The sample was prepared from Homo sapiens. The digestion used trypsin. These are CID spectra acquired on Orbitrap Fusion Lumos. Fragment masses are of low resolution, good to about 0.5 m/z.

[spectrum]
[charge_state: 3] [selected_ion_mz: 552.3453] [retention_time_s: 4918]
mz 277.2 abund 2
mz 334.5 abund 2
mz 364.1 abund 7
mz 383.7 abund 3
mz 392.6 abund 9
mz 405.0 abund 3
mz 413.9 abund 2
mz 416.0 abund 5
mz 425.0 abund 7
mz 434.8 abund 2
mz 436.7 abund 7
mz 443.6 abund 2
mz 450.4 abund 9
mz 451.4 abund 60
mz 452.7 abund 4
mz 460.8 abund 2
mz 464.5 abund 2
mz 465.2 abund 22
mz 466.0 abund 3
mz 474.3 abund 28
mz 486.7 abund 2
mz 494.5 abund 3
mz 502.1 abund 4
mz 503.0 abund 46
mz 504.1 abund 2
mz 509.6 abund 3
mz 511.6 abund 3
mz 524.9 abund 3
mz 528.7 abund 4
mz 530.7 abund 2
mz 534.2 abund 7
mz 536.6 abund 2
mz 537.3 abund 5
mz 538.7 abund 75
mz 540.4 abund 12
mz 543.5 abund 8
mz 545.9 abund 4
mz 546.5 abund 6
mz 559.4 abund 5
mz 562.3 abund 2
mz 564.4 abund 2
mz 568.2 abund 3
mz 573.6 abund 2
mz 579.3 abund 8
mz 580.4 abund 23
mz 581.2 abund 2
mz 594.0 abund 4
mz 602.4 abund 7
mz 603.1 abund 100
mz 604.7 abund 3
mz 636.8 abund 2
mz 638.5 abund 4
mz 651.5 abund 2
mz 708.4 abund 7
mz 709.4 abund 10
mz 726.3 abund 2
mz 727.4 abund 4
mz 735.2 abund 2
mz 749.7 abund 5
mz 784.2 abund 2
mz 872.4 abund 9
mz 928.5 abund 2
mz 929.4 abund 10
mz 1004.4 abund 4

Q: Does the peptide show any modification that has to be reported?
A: Yes, the peptide is modified: a TMTpro tag on the N-terminus and a TMTpro tag on K10.

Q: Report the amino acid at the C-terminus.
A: Lysine (K).

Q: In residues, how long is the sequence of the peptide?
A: Number of residues: 10.

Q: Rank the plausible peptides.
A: [+304.2071]-SEITLVGISK[+304.2071] (confidence 99%)

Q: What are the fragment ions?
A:
392.6,b1
425.0,b5^2
451.4,y1
474.3,b6^2
503.0,b7^2
511.6,y7^2
538.7,y2
568.2,y8^2
603.1,b9^2